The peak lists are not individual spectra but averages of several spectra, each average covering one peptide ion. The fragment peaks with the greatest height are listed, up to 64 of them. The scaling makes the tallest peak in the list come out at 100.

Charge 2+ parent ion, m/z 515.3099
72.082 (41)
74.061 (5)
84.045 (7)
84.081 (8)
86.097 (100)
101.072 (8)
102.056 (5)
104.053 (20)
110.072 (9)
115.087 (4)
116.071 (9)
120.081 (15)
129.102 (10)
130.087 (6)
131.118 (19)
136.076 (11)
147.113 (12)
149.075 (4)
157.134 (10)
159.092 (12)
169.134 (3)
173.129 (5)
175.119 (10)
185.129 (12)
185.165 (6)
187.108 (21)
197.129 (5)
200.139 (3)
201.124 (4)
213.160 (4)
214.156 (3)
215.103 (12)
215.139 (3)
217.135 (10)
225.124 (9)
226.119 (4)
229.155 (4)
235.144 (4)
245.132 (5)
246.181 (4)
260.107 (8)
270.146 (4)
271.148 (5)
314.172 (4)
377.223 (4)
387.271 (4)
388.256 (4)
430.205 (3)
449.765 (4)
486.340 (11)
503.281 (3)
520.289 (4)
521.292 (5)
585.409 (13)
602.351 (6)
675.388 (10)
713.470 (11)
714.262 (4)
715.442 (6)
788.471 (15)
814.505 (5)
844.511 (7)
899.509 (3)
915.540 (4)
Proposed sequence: LQIGQLMVK
Chance of being right: 0.99
Modified residues: none; Formula: C46H84N12O12S; Matched intensity: 44%; Cleavages seen: 5 of 8
Identified fragments:
* 147.113 = y1
* 246.181 = y2
* 377.223 = y3
* 675.388 = y6
* 788.471 = y7
* 129.102 = y1-18
* 130.087 = y1-17
* 229.155 = y2-17
* 899.509 = y8-17
* 225.124 = b2-17
* 214.156 = a2
* 72.082 = imm V
* 84.045 = imm Q-17
* 84.081 = imm K-17
* 86.097 = imm L/I
* 101.072 = imm Q
* 104.053 = imm M

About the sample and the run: Species sampled: Escherichia coli. Fragmentation method: HCD.